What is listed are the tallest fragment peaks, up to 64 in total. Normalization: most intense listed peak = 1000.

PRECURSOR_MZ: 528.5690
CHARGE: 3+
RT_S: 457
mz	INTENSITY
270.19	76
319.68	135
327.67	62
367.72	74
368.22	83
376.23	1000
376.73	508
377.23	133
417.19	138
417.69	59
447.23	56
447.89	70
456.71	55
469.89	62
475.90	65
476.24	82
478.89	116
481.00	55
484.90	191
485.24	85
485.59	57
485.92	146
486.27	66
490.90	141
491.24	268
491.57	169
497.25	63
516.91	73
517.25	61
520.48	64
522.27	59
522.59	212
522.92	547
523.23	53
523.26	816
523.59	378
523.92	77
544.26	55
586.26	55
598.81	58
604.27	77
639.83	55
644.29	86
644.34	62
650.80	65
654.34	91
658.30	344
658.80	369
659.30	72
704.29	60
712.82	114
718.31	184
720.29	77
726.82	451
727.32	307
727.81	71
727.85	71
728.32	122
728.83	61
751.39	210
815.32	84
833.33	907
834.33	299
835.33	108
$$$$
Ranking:
1. EC(+57.02)RASNDPDRNHL (confidence 0.99)
Molecular formula: C61H98N24O24S
Calculated mass: 1582.6907 Da
Precursor mass error: -3.5 ppm
Intensity explained: 50%
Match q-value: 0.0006
Species: Homo sapiens
Residues whose order the peaks leave open: E1-A4, R10-N11
Explained peaks: 654.34 -> y5, 751.39 -> y6, 376.23 -> y6++, 490.90 -> y8++, 517.25 -> b4, 604.27 -> b5, 718.31 -> b6, 833.33 -> b7, 417.19 -> b7++, 523.26 -> b9++, 658.30 -> b11++, 726.82 -> b12++, 586.26 -> b5-H2O, 815.32 -> b7-H2O, 522.92 -> p-H2O+++, 834.33 -> b7 isotope

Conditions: The material is from Homo sapiens. Conditions of this sample: material: neural retina; clinical group: healthy (no visual impairment). The digestion used chymotrypsin. Acquired on timsTOF Pro 2. Fragments were measured at unit resolution, so match them within 0.5 m/z.